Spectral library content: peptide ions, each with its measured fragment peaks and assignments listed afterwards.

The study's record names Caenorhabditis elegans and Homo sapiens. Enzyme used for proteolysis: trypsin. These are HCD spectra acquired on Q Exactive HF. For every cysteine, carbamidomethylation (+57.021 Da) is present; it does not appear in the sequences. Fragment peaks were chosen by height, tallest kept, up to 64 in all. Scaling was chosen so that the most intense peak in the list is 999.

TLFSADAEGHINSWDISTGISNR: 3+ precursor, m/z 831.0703
171.11 = 36 internal GI
175.12 = 130 y1+
185.13 = 56
187.07 = 55 internal AD
187.14 = 999 a2+
195.09 = 57 internal GH
199.18 = 37
201.12 = 73 internal IS
207.11 = 54 internal FS-CO
215.14 = 413 b2+
227.17 = 43
229.12 = 39 internal DI
235.11 = 60 internal FS
244.17 = 89
256.17 = 62
258.11 = 41 internal ADA
316.12 = 45 internal DAE
362.21 = 38 b3+
376.19 = 108 y3+
444.17 = 43
546.30 = 136 y5+
557.26 = 42
581.23 = 38
586.81 = 68
640.27 = 49
647.35 = 124 y6+
668.26 = 51
734.38 = 271 y7+
757.38 = 43
781.35 = 37
800.39 = 43 y14++
815.33 = 81
818.41 = 52
825.09 = 37
828.91 = 43 y15++
847.47 = 179 y8+
862.41 = 36
863.42 = 43
905.95 = 38
928.42 = 53
928.95 = 39 y17++
929.44 = 49
962.49 = 146 y9+
978.52 = 116
986.95 = 44
1012.51 = 49
1022.48 = 41
1035.55 = 162
1062.04 = 41
1065.50 = 97 y20++
1090.56 = 54
1130.03 = 40 y21-H2O++
1139.03 = 81 y21++
1139.53 = 128 y21++ isotope
1146.57 = 39
1148.58 = 75 y10+
1235.60 = 90 y11+
1318.66 = 111
1332.61 = 36 y12-NH3+
1349.64 = 243 y12+
1430.62 = 49
1431.60 = 45
1462.74 = 127 y13+
1656.80 = 40 y15+
ID confidence: 99%

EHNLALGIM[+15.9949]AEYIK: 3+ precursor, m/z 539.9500
120.08 = 999
129.10 = 494 y1-H2O+
130.09 = 586 y1-NH3+
136.08 = 346 imm Y
143.12 = 156
147.11 = 557 y1+
157.10 = 141
157.13 = 135
167.09 = 183
169.10 = 93
175.11 = 233
175.12 = 239
183.15 = 175
185.09 = 253
197.13 = 100
199.18 = 166
201.12 = 125
203.10 = 185
211.14 = 184
213.09 = 331
215.14 = 89
221.13 = 156
226.16 = 163
227.18 = 102
233.16 = 142
241.08 = 209
244.17 = 741
249.12 = 172
255.14 = 129
260.20 = 146 y2+
267.11 = 109 b2+
272.17 = 202
277.12 = 136
280.18 = 120
284.12 = 138
284.68 = 100
298.18 = 93
325.19 = 413
326.17 = 92
332.16 = 87
341.18 = 128
358.21 = 158
381.15 = 99 b3+
385.26 = 164
396.22 = 90
397.21 = 91
411.26 = 107
482.78 = 308
496.77 = 104
498.34 = 134
510.29 = 140
565.27 = 132 b5+
568.35 = 475
599.39 = 417
623.34 = 92 y5+
639.39 = 242
706.38 = 119 y6-CH4SO+
728.43 = 252
735.38 = 107 b7+
768.42 = 97
770.37 = 99 y6+
771.48 = 117
875.50 = 362
879.46 = 340
ID confidence: 99%